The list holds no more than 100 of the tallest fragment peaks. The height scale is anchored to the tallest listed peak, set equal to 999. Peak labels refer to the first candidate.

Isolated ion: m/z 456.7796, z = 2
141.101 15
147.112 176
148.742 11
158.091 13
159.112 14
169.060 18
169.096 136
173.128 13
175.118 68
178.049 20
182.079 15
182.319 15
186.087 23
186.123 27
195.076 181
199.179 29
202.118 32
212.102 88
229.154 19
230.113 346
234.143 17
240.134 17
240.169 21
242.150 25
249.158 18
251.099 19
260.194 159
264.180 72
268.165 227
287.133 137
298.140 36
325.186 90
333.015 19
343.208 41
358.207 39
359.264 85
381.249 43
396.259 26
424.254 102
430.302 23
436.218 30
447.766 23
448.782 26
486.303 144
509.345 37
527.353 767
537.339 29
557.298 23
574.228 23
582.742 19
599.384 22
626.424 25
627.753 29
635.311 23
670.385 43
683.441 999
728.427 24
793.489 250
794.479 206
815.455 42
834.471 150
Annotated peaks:
y1+ 147.112
y2+ 260.194
y3+ 359.264
y4+ 430.302
y5+ 527.353
y5++ 264.180
y6+ 626.424
y7+ 683.441
b2+ 230.113
b3+ 287.133
y8-NH3+ 794.479
b2-H2O+ 212.102
a2+ 202.118
parent-H2O++ 447.766
int(PA-CO) 141.101
int(QG-CO) 158.091
int(PA) 169.096
int(QG) 186.087
int(VPA) 268.165
int(GVPA) 325.186
int(PAVL) 381.249
Peptide call: TQGVPAVLK
Confidence in the match: very high, 99%
Modified residues: none | Elemental formula: C41H73N11O12 | Calculated mass: 911.5440 Da | Error: +0.7 ppm | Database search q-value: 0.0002 | From protein: Host cell factor 1 (HCFC1, P51610) | Protein's organism: Homo sapiens | Order taken from the database: T1-Q2

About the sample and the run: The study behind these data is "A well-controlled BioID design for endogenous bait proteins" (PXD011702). Sampled organism(s): Homo sapiens. Sample details: strain: HCT116; material: cells; treatment: doxorubicin and biotin; dose: doxorubicin 1 µM; biotin 50 µM; time: 24 h; medium: McCoy's 5A with dialyzed FBS; extract: streptavidin enrichment of biotinylated proteins. Digestion was done with trypsin. Data acquired on Q Exactive. These are deconvoluted peaks, so an ion of higher charge, the precursor included, can appear at its 1+ m/z.